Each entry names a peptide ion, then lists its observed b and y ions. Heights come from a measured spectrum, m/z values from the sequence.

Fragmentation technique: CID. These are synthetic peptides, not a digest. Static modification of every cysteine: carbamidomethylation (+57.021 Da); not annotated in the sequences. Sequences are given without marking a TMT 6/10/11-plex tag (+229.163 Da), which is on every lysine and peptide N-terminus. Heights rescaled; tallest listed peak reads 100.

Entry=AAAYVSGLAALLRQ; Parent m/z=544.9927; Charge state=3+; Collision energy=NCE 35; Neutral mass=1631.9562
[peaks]
743.951 100 [b13 2+]
416.262 9 [y3]
303.178 5 [y2]
529.346 5 [y4]
600.383 3 [y5]
671.420 3 [y6]
464.782 2 [y9 2+]
666.885 2 [y13 2+]
849.467 2 [b7]
514.317 1 [y10 2+]
705.413 1 [b5]

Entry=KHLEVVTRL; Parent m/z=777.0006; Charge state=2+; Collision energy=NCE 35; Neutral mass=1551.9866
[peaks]
966.614 100 [b4]
711.453 96 [b8 2+]
587.428 92 [b1]
582.879 39 [b6 2+]
483.810 37 [b4 2+]
533.345 36 [b5 2+]
724.487 18 [b2]
633.403 16 [b7 2+]
1164.750 14 [b6]
716.430 13 [y6]
837.571 13 [b3]
1065.682 13 [b5]
829.514 12 [y7]
488.319 8 [y4]
1265.798 5 [b7]
389.251 4 [y3]
288.203 2 [y2]

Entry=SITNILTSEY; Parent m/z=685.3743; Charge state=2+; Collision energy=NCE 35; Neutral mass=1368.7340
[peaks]
871.545 100 [b6]
972.593 100 [b7]
758.461 68 [b5]
1059.625 44 [b8]
499.203 38 [y4]
612.288 35 [y5]
398.156 26 [y3]
311.124 15 [y2]
531.334 15 [b3]
645.377 15 [b4]
1188.667 9 [b9]
430.286 6 [b2]
725.372 6 [y6]
940.462 6 [y8]
839.415 3 [y7]